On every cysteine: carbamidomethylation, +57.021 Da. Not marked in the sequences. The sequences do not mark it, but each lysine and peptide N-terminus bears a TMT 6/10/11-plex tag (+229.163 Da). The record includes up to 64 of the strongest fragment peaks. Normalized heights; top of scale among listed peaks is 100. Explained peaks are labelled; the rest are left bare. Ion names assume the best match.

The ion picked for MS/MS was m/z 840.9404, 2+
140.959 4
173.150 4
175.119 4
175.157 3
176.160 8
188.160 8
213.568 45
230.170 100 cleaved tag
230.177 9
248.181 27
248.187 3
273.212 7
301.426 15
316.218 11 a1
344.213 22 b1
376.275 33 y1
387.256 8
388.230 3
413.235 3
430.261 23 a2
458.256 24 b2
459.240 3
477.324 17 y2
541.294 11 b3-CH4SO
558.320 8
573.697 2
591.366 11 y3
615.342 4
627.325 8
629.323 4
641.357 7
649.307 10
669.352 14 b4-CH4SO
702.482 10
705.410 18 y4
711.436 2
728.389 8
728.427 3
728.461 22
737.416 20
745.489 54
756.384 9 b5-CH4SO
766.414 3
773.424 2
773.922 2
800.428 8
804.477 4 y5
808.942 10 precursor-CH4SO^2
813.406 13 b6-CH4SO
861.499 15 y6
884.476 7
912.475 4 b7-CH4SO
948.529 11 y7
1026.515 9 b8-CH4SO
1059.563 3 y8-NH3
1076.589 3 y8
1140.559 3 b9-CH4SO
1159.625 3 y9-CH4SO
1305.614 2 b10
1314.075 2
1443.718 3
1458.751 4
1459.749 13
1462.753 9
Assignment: NNM[Oxidation]QSGVNNTK
Posterior probability: 0.99
Calculated mass: 1679.8667 Da; Precursor mass error: -0.2 ppm; Intensity explained: 50%; Protein match: NADH dehydrogenase [ubiquinone] iron-sulfur protein 4, mitochondrial (Ndufs4, Q9CXZ1); Neutral mass: 1679.866 Da; Stretches of unproven order: none

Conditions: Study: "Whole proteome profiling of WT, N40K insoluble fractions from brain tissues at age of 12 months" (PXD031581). The sample comes from Mus musculus. Sample details: run type: fraction series; material: hippocampus; time: 12 months of age; extract: RIPA-insoluble fraction (8 M urea, 2% SDS); tmt mix: wild type and N40K transgenic; fraction: 35. The protein sample was treated with trypsin for digestion. Peptides were fragmented with HCD and the spectra were recorded on Q Exactive HF.